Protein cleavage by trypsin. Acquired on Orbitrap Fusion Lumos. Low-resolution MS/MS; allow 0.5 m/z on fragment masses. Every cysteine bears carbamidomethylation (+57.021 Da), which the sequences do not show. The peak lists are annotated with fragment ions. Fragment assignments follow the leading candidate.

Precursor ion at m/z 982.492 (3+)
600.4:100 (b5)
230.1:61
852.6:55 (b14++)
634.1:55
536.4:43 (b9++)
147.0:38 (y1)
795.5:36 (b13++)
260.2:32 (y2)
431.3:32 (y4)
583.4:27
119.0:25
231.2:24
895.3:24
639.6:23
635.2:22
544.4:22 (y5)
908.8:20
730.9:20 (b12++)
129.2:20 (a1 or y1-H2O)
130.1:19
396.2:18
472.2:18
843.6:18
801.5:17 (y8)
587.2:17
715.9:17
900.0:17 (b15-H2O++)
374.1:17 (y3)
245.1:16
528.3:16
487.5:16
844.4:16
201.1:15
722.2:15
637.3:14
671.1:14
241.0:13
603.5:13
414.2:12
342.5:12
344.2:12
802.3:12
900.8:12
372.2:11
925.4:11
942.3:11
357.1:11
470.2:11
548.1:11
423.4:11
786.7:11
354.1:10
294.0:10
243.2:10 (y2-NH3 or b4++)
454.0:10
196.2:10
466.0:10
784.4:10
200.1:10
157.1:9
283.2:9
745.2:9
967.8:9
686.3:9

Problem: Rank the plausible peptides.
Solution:
  RITNDAREDEMEENLTQVGSILGNLK - secure, 99%

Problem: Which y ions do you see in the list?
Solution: y1, y2, y3, y4, y5 and y8.

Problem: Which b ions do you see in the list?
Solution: b5, b9, b12, b13 and b14.

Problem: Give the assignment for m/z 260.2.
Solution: m/z 260.2, ion y2, the last 2 residues (LK), charge 1+.

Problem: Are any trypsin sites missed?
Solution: No cut occurred after R1 and R7, so the count is 2.